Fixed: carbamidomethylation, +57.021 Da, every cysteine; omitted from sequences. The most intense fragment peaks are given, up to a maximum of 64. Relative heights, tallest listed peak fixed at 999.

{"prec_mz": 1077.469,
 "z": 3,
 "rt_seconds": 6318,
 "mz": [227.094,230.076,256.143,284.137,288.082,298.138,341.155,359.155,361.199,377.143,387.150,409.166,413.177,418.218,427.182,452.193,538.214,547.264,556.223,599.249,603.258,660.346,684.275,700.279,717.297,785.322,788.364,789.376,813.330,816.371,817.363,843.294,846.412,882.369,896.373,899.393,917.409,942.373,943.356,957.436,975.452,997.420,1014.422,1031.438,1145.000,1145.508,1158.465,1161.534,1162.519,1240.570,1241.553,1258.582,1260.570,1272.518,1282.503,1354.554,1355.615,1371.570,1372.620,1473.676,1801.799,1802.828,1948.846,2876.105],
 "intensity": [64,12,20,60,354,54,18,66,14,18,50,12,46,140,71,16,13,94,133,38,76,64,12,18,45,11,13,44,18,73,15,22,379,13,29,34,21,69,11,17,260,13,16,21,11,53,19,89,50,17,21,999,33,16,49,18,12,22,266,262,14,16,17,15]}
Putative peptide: DGDVPEAEEPGWFDNVTNPWEGEIEGWR
Certainty: 0.99
Chemical formula: C144H196N36O50; Calculated mass: 3229.3901 Da; Explained intensity: 84%; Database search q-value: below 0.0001; Species: Sordaria macrospora
Marked peaks: 1258.582 [y10] | 846.412 [y7] | 288.082 [b3] | 1372.620 [y11] | 1473.676 [y12] | 975.452 [y8] | 418.218 [y3] | 556.223 [int. PEAEE] | 547.264 [y4] | 1161.534 [y9] | 603.258 [int. PGWFD] | 427.182 [int. PEAE] | 942.373 [b9] | 359.155 [a4] | 660.346 [y5] | 284.137 [int. PW] | 298.138 [int. PEA] | 387.150 [b4] | 1282.503 [b12] | 717.297 [int. PGWFDN] | 789.376 [y6] | 599.249 [int. PWEGE] | 1241.553 [y10-NH3] | 256.143 [int. PW-CO] | 377.143 [int. FDN] | 813.330 [b8] | 957.436 [y8-H2O] | 1948.846 [y16] | 1240.570 [y10-H2O] | 361.199 [y2] | 1801.799 [y15] | 230.076 [int. DN] | 1355.615 [y11-NH3] | 684.275 [b7] | 1145.000 [y19^2]

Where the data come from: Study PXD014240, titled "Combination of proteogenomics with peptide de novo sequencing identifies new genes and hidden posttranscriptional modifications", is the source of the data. Organism(s): Sordaria macrospora. Experimental condition: strain: R19027 (wild type); genotype: wild type; genome: PRJNA391581; material: mycelium; time: 7 days; medium: BMM liquid medium; method: trypsin digestion, pH 8. Digestion protease: trypsin.